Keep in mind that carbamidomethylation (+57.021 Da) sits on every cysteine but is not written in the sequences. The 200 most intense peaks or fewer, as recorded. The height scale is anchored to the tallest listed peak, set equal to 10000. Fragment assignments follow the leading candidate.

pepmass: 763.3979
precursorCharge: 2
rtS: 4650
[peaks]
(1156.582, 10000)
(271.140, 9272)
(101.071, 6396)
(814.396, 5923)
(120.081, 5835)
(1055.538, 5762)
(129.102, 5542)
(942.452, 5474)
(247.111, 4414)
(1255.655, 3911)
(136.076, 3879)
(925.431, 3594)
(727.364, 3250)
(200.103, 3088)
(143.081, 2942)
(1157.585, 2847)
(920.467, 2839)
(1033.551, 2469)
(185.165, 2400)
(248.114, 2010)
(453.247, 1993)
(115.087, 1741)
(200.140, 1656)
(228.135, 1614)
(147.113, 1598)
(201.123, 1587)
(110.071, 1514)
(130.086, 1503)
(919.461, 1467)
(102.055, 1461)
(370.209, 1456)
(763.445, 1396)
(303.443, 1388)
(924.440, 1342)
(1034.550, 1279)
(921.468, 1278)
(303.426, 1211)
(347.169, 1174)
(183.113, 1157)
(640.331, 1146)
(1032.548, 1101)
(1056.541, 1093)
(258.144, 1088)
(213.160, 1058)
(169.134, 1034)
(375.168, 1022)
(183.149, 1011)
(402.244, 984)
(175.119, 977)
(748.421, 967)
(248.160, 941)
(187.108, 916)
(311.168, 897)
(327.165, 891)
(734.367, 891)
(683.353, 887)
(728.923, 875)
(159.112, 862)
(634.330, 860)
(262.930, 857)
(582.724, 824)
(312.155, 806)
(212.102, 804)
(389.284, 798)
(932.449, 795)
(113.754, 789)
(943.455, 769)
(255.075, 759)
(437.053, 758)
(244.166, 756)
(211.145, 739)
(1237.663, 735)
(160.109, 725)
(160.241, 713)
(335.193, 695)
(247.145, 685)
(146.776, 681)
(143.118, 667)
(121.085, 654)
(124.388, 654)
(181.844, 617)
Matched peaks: y11 at 1156.582, b3 at 271.140, Q immonium at 101.071, y8 at 814.396, F immonium at 120.081, y10 at 1055.538, y1-H2O at 129.102, y9 at 942.452, y12 at 1255.655, y9-NH3 at 925.431, y7 at 727.364, internal AQ at 200.103, b2 at 143.081, y11 isotope at 1157.585, b5-H2O at 453.247, a2 at 115.087, internal QV-CO at 200.140, internal QV at 228.135, y1 at 147.113, internal VT at 201.123, y1-NH3 at 130.086, b4 at 370.209, y9-H2O at 924.440, internal VT-H2O at 183.113, y6 at 640.331, y10 isotope at 1056.541, y2 at 248.160, y13-H2O^2+ at 683.353, y9 isotope at 943.455, y3 at 335.193, F immonium isotope at 121.085
Suggested sequence: AAQVTIQSSGTFSTK
Confidence: confident
Precursor error: +1.9 ppm
Share of listed intensity explained: 62%
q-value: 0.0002
Protein match: Alpha-2-macroglobulin (A2M, Q7SIH1)
Residues: 1312-1326
Order taken from the database: G10-F12

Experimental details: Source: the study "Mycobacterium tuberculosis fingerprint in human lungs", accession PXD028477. Organisms in this study: Homo sapiens and Mycobacterium tuberculosis H37Rv. Digested with trypsin. The measurements were made on Q Exactive HF-X.